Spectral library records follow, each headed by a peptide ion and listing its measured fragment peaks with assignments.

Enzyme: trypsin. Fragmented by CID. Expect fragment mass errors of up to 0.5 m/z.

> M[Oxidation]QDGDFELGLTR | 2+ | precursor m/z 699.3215
276.18 <23> b2 or y2
373.11 <13> b3-H2O
389.37 <8> y3
446.36 <49> y4
536.29 <10>
559.39 <36> y5
563.29 <20> b5
571.62 <8>
572.99 <9>
578.10 <13>
587.45 <11>
588.61 <8>
601.37 <10>
605.35 <8>
609.98 <12>
618.86 <13>
623.75 <10>
626.76 <10>
633.25 <15>
635.55 <12>
641.29 <9>
645.22 <10>
652.60 <12>
654.20 <20>
658.95 <36>
663.12 <14>
667.34 <19>
667.98 <17>
673.19 <11>
673.83 <26>
675.61 <12>
676.29 <8>
677.25 <9>
678.71 <12>
680.66 <20>
681.56 <100>
682.39 <44>
683.62 <12>
685.07 <24>
687.25 <21>
688.50 <18> y6
689.61 <25>
690.33 <21> precursor-H2O(2+)
691.13 <19>
748.61 <10>
756.62 <9>
779.65 <10>
800.57 <25>
815.83 <17>
835.59 <36> y7
836.61 <11> y7 iso1
862.73 <11>
864.86 <12>
886.67 <11>
907.07 <9>
927.07 <10>
941.54 <8>
952.72 <8>
960.08 <8>
974.88 <12>
1007.71 <33> y9
1008.81 <16> y9 iso1
1122.64 <43> y10
1123.67 <23> y10 iso1
Reliability: 0.99